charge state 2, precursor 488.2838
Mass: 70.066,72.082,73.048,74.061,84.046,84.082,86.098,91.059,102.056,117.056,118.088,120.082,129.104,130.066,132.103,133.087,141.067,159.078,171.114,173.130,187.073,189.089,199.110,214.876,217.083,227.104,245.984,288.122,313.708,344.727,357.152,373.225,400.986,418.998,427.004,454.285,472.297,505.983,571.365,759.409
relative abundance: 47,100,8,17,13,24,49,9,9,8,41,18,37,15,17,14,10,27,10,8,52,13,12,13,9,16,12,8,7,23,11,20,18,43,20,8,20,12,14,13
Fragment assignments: 118.088 y1 | 344.727 y6(2+) | 187.073 b2 | 288.122 b3 | 759.409 b7 | 159.078 a2 | 171.114 TP-CO internal | 199.110 TP internal | 373.225 PFK internal | 472.297 PFKV internal | 571.365 PFKVV internal | 70.066 immonium P | 72.082 immonium V | 74.061 immonium T | 84.046 immonium E-H2O | 84.082 immonium K-NH3 | 102.056 immonium E | 120.082 immonium F
Possible sequences:
  GETPFKVVV [0.98]
Mods: none | Calculated mass: 974.5437 Da | Precursor mass error: +9.6 ppm | Matched intensity: 57% | Bond coverage: 4 of 8 | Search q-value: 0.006 | Protein's organism: Homo sapiens | Observed mass: 974.553 Da | Residues whose order the peaks leave open: G1-E2, P4-V7

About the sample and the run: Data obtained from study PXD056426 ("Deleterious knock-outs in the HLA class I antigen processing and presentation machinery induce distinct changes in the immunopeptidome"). Source species: Homo sapiens. Measurement was carried out with no protease digestion. Instrument: Q Exactive HF, HCD.